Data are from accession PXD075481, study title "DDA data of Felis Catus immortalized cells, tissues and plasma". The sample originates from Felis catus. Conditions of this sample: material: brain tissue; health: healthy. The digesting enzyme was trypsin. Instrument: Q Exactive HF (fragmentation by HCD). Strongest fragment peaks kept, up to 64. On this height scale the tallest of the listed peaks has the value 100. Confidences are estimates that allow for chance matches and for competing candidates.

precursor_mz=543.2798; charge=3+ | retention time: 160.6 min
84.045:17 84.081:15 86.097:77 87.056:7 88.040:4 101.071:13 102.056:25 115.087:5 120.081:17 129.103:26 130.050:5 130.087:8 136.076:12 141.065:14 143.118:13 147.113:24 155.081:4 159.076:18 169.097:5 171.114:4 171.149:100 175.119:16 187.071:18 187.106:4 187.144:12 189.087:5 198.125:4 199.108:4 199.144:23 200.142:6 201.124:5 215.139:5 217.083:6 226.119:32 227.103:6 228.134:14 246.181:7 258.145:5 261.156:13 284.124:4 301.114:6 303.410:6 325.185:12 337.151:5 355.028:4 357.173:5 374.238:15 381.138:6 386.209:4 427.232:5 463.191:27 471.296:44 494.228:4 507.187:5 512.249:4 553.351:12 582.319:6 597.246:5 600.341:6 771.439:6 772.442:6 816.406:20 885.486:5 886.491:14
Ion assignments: y(1) at 147.113 | y(2) at 246.181 | y(3) at 374.238 | y(4) at 471.296 | y(5) at 600.341 | y(7) at 816.406 | b(2) at 187.071 | b(3) at 301.114 | y(1)-H2O at 129.103 | y(1)-NH3 at 130.087 | y(5)-H2O at 582.319 | b(6)-NH3 at 597.246 | a(2) at 159.076 | int(PQV) at 325.185 | immonium E-H2O at 84.045 | immonium K-NH3 at 84.081 | immonium L/I at 86.097 | immonium N at 87.056 | immonium Q at 101.071 | immonium E at 102.056
Match: GENLEAVVSEEPQVK - 99%
Molecular formula: C69H114N18O27; Theoretical neutral mass: 1626.8101 Da; Error: +4.6 ppm; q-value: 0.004; Precursor neutral mass: 1626.818 Da